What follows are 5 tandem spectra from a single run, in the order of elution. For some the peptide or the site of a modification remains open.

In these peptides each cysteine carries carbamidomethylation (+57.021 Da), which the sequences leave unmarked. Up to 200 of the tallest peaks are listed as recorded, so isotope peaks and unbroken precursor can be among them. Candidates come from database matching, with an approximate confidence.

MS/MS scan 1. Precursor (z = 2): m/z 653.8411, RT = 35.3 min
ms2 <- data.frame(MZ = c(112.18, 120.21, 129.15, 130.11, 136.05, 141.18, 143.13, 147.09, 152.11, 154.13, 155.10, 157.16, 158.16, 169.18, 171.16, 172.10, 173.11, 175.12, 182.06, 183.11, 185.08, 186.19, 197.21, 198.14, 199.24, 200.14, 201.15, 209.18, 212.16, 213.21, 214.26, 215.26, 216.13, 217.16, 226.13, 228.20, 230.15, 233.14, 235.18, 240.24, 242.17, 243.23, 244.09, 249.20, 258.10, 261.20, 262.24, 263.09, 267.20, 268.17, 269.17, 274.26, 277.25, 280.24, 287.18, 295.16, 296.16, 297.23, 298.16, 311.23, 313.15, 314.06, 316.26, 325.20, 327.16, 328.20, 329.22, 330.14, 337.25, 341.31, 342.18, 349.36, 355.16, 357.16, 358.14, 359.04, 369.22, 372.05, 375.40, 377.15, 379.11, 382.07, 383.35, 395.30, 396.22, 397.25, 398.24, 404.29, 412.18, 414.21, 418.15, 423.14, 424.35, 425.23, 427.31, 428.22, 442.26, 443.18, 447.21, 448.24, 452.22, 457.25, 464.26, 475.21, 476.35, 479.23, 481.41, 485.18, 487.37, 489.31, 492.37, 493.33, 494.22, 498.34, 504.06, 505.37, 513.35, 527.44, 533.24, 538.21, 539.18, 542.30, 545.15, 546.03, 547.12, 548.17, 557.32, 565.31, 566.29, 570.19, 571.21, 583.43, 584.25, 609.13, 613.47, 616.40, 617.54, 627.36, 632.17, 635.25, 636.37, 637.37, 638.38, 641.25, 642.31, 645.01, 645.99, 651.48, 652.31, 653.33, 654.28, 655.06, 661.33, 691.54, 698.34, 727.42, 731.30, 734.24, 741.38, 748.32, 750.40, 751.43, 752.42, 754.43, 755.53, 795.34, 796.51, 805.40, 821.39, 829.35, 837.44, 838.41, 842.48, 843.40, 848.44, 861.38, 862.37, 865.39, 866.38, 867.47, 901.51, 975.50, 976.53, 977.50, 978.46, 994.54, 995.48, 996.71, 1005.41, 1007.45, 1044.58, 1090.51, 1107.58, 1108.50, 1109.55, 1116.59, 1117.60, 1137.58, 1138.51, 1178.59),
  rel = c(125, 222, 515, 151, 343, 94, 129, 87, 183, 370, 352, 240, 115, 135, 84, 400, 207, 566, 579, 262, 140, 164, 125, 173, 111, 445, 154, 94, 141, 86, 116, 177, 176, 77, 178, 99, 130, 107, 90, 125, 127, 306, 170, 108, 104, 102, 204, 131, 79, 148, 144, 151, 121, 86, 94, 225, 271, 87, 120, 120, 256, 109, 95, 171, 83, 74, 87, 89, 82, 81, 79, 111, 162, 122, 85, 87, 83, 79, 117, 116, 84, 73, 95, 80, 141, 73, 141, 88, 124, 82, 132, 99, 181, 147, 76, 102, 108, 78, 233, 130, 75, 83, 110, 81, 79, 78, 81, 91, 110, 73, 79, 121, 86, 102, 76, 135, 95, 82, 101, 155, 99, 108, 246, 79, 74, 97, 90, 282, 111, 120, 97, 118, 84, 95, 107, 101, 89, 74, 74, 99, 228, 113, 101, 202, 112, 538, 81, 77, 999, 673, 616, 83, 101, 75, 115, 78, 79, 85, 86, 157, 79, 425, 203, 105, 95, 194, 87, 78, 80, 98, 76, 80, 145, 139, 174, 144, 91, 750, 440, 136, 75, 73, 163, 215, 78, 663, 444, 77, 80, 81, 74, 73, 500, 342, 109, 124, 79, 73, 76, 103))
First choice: QALENVSTW[Trp->Kynurenin]VR (90%)
Molecular formula: C56H91N17O19; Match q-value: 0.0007; Protein: Protein HemX (hemX, P09127); Protein's organism: Escherichia coli
Marked peaks:
y1 175.12
y2 274.26
y3 464.26
y4 565.31
y6 751.43
y7 865.39
y8 994.54
y9 1107.58
y10 1178.59
b2 200.14
b3 313.15
b4 442.26
y1-18 157.16
b2-18 182.06
b3-18 295.16
b3-17 296.16
b5-18 538.21
a2 172.10
a4 414.21
parent-18^2+ 645.01
y4 M+1 566.29
y6 M+1 752.42
y7 M+1 866.38
y8 M+1 995.48
y9 M+1 1108.50

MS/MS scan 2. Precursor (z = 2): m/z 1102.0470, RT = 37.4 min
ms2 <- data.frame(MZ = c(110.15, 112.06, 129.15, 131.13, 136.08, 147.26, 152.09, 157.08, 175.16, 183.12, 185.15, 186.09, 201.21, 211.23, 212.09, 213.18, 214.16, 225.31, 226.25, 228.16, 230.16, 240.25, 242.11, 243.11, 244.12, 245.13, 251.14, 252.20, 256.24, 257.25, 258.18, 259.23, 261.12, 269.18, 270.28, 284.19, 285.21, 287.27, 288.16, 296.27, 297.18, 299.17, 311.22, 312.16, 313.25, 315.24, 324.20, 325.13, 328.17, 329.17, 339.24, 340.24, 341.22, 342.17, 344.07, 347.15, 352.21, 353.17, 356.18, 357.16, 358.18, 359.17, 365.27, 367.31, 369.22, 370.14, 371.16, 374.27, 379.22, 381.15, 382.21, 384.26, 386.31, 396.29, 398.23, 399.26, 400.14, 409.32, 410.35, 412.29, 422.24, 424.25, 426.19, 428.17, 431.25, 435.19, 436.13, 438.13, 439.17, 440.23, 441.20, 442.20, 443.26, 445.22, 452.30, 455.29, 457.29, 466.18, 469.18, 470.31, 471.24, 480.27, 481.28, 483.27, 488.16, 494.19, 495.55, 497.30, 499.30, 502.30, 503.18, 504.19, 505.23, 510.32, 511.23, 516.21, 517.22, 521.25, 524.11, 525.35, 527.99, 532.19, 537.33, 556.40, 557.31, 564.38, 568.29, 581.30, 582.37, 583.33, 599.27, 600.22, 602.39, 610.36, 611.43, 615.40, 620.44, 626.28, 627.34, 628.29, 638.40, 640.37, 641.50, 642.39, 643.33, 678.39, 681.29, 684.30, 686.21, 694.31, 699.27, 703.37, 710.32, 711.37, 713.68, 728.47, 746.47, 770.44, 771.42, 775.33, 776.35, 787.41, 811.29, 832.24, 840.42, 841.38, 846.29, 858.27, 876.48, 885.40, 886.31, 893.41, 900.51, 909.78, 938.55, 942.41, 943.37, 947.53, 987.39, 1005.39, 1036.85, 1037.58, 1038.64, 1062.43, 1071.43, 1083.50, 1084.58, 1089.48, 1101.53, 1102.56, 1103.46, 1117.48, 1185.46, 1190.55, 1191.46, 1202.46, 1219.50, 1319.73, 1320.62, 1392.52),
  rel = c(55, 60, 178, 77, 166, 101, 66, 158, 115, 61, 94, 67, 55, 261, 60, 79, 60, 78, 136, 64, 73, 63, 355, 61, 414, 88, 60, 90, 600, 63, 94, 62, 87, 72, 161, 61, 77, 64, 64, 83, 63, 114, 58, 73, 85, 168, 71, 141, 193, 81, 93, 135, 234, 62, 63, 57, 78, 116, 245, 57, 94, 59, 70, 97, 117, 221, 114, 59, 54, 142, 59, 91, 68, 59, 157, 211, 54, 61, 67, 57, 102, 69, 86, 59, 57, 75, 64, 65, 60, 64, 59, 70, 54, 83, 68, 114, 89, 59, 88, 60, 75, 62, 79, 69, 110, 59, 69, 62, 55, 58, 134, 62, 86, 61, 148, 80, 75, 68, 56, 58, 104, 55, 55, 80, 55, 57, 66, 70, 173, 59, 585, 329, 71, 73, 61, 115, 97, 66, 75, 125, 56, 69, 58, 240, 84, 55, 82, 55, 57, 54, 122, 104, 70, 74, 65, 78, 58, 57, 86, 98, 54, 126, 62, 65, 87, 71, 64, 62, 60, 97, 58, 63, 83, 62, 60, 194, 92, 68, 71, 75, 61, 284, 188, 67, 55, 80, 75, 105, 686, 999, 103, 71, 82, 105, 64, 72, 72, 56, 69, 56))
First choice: VGVLQGTTQETFGNEHW[Trp->Kynurenin]APK (90%)
Molecular formula: C97H147N27O32; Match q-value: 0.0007; Protein: Histidine-binding periplasmic protein (hisJ, P0AEU2); Protein's organism: Escherichia coli
Marked peaks:
y2 244.12
y3 315.24
y4 505.23
y5 642.39
y6 771.42
y7 885.40
y8 942.41
y9 1089.48
y10 1190.55
b2 157.08
b3 256.24
b4 369.22
b5 497.30
b5-17 480.27
b6-17 537.33
b7-17 638.40
a3 228.16
a4 341.22
a8 728.47
a2 or y1-18 129.15
imm. H 110.15
y5 M+1 643.33
y7 M+1 886.31
y8 M+1 943.37
y10 M+1 1191.46

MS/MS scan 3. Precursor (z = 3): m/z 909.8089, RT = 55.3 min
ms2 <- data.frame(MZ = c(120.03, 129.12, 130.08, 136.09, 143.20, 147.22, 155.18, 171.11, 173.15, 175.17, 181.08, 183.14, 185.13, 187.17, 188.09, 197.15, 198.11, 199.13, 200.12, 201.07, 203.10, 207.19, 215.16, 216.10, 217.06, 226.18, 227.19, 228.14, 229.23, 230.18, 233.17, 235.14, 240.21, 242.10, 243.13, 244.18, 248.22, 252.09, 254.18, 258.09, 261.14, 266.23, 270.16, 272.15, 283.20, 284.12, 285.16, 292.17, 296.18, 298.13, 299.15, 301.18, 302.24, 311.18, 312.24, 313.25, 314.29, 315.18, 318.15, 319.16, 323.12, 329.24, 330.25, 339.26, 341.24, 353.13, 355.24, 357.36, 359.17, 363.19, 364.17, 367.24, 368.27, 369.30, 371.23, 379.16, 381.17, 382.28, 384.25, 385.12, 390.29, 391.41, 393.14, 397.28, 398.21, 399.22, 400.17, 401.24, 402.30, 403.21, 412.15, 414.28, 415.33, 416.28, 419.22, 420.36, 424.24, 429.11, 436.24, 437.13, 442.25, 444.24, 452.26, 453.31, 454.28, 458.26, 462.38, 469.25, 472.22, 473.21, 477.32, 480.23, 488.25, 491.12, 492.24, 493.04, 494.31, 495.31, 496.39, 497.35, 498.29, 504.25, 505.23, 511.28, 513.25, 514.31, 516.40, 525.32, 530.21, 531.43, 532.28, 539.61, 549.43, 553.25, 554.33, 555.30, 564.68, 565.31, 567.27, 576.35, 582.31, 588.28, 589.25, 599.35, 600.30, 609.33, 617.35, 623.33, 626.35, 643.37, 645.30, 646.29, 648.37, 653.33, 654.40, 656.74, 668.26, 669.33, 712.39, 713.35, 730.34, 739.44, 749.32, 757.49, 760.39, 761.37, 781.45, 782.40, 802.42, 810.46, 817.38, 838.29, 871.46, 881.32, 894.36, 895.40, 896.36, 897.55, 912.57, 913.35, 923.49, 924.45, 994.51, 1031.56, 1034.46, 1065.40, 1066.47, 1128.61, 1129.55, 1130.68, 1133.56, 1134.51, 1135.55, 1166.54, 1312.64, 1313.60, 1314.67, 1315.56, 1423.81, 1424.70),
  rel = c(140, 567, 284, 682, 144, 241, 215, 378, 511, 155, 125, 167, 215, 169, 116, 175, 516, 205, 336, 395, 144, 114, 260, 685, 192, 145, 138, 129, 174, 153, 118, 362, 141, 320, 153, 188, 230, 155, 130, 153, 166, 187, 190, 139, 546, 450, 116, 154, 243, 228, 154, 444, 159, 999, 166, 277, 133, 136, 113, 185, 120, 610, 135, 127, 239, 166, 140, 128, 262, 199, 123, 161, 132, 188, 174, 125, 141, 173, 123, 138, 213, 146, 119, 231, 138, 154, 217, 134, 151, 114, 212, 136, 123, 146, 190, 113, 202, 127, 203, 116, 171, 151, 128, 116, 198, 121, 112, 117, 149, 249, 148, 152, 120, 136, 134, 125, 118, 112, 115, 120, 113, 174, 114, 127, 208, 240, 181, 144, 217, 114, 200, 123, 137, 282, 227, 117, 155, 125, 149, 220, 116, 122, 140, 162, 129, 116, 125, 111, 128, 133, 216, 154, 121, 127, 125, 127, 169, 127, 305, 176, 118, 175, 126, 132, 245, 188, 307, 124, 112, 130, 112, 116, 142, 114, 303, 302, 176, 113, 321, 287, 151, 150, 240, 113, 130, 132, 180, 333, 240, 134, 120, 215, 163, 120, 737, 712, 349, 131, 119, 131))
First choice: no peptide assigned

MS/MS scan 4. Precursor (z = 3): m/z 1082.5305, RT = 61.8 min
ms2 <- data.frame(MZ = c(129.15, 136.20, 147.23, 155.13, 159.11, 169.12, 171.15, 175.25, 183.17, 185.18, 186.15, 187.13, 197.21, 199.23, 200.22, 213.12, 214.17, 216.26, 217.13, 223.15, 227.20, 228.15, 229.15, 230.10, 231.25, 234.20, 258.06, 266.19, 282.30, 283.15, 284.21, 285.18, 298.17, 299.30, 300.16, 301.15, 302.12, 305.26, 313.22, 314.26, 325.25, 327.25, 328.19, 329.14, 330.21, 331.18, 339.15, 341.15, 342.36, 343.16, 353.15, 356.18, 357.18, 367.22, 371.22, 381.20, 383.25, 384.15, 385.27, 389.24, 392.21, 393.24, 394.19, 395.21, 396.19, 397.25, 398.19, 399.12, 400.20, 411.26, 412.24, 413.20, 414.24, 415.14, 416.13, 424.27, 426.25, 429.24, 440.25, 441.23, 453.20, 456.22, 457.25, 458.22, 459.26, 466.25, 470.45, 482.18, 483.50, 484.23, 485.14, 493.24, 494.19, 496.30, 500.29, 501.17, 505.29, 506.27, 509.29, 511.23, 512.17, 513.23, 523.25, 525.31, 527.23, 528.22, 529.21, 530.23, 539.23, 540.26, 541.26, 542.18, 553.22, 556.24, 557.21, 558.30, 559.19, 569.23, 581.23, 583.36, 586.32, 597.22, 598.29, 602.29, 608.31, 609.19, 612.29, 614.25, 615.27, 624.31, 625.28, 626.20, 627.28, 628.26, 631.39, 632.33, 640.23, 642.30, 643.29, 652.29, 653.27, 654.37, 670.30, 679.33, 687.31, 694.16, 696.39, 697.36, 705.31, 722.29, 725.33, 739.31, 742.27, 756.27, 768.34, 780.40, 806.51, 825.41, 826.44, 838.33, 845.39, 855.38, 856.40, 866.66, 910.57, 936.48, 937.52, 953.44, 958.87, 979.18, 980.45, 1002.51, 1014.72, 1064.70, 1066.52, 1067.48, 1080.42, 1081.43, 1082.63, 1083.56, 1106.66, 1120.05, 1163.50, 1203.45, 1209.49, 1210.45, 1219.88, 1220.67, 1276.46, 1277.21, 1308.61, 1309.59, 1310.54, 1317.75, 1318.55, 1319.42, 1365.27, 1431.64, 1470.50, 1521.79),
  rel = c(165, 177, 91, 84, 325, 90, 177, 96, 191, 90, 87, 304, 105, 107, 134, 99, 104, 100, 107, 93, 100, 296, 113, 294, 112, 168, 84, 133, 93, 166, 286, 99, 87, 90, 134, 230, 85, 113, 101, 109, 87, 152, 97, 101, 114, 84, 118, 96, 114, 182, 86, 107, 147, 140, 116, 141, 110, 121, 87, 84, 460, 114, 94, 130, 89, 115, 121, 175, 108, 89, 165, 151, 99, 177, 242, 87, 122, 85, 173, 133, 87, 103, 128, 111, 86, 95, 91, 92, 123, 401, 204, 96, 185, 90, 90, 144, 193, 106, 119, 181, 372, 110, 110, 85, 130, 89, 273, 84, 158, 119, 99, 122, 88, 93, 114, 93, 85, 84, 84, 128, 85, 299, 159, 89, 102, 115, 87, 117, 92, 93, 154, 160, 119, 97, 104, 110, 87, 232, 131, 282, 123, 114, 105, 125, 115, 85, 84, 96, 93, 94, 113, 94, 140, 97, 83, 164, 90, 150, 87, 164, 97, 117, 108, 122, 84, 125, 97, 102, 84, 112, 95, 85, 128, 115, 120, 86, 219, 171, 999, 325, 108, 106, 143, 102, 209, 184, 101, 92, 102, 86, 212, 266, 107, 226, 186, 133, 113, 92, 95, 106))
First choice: DANDTGSTEVQVALLTAQIN[Deamidated]HLQGHFAEHK (55%) / DANDTGSTEVQVALLTAQ[Deamidated]INHLQGHFAEHK (30%)
Protein: Small ribosomal subunit protein uS15 (rpsO, Q8X9M2); Protein's organism: Escherichia coli
Marked peaks, assuming the first:
y2 284.21
y3 413.20
y4 484.23
y5 631.39
y6 768.34
y7 825.41
y8 953.44
y9 1066.52
y12 1431.64
y15^2+ 866.66
y19^2+ 1064.70
y25^2+ 1365.27
b2 187.13
b3 301.15
b4 416.13
b25^2+ 1308.61
y1-18 129.15
y2-18 266.19
y3-18 395.21
y4-18 466.25
y8-17 936.48
b3-18 283.15
b4-18 398.19
b6-18 556.24
b6-17 557.21
a2 159.11
y7 M+1 826.44
y9 M+1 1067.48

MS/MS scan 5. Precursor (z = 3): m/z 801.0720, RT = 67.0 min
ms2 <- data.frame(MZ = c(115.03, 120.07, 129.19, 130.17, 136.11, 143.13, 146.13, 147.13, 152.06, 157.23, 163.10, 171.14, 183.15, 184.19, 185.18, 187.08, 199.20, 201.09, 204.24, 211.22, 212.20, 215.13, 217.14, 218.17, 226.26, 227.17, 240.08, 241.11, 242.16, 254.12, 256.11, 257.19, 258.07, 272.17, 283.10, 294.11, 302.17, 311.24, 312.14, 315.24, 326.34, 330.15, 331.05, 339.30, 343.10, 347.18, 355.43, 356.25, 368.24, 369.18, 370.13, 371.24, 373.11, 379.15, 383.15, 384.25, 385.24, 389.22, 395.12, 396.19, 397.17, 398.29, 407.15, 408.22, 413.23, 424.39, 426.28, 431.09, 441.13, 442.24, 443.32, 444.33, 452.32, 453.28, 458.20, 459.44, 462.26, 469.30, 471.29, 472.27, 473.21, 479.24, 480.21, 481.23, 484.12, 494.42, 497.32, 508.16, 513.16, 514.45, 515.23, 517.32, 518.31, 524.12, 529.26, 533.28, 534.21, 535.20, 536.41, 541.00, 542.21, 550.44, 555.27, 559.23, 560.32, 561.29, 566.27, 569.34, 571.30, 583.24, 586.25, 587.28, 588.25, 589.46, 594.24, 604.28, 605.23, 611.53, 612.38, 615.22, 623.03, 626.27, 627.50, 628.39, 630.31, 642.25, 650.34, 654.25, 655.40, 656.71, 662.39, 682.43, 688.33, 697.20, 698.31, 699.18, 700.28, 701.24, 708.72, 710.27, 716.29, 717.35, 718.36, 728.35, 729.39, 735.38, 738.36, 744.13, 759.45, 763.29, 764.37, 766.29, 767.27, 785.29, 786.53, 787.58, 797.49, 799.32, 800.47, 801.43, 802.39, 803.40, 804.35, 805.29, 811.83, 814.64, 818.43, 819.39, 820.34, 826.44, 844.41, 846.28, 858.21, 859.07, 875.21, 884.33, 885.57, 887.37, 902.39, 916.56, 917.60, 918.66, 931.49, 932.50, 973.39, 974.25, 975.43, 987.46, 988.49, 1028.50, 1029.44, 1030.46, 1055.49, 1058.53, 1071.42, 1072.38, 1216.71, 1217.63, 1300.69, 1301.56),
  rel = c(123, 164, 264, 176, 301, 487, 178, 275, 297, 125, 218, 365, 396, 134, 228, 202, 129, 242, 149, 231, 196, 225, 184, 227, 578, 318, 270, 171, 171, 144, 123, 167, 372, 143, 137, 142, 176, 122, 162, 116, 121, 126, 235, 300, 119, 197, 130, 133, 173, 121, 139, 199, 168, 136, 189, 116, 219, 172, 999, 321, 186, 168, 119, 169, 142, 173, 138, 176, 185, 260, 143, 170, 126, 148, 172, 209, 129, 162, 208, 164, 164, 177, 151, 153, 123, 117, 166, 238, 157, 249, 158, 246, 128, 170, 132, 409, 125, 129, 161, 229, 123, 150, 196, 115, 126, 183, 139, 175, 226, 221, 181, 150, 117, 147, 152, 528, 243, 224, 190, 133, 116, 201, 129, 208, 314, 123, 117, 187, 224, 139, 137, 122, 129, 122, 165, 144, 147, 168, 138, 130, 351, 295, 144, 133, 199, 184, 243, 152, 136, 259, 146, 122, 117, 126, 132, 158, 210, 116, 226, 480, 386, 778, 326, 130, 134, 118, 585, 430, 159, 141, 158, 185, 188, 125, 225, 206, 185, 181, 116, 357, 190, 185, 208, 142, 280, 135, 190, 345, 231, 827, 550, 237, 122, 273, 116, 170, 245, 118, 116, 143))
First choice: M[Oxidation]GW[Trp->Kynurenin]LPSAPQLGTNPLTIAGEAEK (90%)
Molecular formula: C105H169N27O35S; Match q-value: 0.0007; Protein: Respiratory nitrate reductase 1 alpha chain (narG, P09152); Protein's organism: Escherichia coli
Marked peaks:
y1 147.13
y3 347.18
y5 533.28
y6 604.28
y7 717.35
y8 818.43
y9 931.49
y10 1028.50
y13 1300.69
b3 395.12
b4 508.16
b7 763.29
b12^2+ 630.31
b2-18 187.08
a1 120.07
b3 M+1 396.19
y5 M+1 534.21
y7 M+1 718.36
b7 M+1 764.37
y9 M+1 932.50
y10 M+1 1029.44

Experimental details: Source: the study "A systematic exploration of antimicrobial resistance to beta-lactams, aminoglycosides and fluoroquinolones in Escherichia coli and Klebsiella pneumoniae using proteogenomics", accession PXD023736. Organism(s): Escherichia coli. Overnight Mueller-Hinton II broth cultures pelleted; lysis in deoxycholate buffer with heat and sonication, reduction, alkylation, acetone precipitation, trypsin digestion; nano-LC C18 90-min gradient, Orbitrap Fusion Lumos DDA, HCD with ion trap MS/MS. The sample: material: cell pellet; medium: Mueller-Hinton II broth; time: overnight culture. The peptides come from proteins digested with trypsin. Data were collected with HCD fragmentation on Orbitrap Fusion Lumos. Expect fragment mass errors of up to 0.5 m/z.